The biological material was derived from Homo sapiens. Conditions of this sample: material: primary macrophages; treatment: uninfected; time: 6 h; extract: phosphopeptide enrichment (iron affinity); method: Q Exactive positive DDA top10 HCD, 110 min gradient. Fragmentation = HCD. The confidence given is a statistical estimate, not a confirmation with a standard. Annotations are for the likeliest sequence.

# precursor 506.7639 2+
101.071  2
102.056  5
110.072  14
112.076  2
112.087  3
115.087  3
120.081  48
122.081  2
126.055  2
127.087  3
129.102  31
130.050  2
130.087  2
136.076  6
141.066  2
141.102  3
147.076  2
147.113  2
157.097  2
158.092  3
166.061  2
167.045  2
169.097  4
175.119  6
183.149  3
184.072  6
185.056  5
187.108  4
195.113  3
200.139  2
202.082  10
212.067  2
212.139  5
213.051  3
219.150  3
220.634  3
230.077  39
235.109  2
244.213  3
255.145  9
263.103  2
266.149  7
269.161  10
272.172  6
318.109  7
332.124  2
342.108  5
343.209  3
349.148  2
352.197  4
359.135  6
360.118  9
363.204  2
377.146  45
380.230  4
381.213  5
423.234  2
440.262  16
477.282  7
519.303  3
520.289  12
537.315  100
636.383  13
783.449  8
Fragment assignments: y1 +R (175.119), y2 +P (272.172), y3 +A (343.209), y4 +P (440.262), y4++ (220.634), y5 +P (537.315), y5++ (269.161), y6 +V (636.383), y7 +F (783.449), b2 +ND (230.077), b3 +F (377.146), y1-NH3 (158.092), y2-NH3 (255.145), y4-NH3 (423.234), y5-NH3 (520.289), b2-H2O (212.067), b2-NH3 (213.051), b3-H2O (359.135), b3-NH3 (360.118), a2 (202.082), a3 (349.148), internal-PA-CO (141.102), internal-PA (169.097), internal-PP (195.113), internal-DF-CO (235.109), internal-DF (263.103), internal-PPA (266.149), internal-PPAP (363.204), R-NH3 immonium (112.087), F immonium (120.081)
Peptide: NDFVPPAPR
Estimated probability: 99%
Mods: none
Matched intensity: 71%
Source protein: Reticulon-4 (RTN4, Q9NQC3)
Protein positions: 83-91
Taxon: Homo sapiens
Order not shown by the fragments: N1-D2